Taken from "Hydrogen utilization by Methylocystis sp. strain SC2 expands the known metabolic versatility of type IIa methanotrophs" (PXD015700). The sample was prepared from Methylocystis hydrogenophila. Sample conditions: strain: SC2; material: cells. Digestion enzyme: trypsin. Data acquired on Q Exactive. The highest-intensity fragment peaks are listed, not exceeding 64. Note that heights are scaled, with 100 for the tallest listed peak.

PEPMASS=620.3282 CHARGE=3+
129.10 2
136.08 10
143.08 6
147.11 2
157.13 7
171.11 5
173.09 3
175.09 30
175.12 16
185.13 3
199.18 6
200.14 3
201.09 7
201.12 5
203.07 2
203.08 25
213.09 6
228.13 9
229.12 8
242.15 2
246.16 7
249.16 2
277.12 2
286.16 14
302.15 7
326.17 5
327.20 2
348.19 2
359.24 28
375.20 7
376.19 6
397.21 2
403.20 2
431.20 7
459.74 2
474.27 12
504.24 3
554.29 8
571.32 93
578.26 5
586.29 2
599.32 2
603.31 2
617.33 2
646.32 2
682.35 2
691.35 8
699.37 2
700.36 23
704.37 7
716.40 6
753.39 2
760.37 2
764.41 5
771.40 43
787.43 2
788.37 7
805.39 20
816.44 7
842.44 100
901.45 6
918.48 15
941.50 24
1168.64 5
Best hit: AMVEFLNLVAAEPDIAR [near certain, 99%]
Monoisotopic mass: 1857.9659 Da; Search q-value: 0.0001
Annotated peaks: 842.44: y8, 571.32: y5, 771.40: y7, 175.09: a2, 359.24: y3, 203.08: b2, 941.50: y9, 700.36: y6, 805.39: b7, 175.12: y1, 918.48: b8, 286.16: y5^2, 474.27: y4, 228.13: int LN, 229.12: int VE, 691.35: b6, 554.29: y5-17, 431.20: b4, 375.20: int FLN, 157.13: int IA-28, 246.16: y2, 788.37: b7-17, 302.15: b3, 201.09: int AE, 143.08: int AA, 213.09: int PD, 376.19: int VEF, 901.45: b8-17, 326.17: int PDI, 578.26: b5, 1168.64: y11, 201.12: int VE-28, 171.11: int VA, 504.24: int EFLN, 200.14: int LN-28, 185.13: int IA, 173.09: int AE-28, 242.15: int VAA, 682.35: y6-18, 277.12: int EF, 397.21: int PDIA, 327.20: int NLV, 403.20: a4, 753.39: y7-18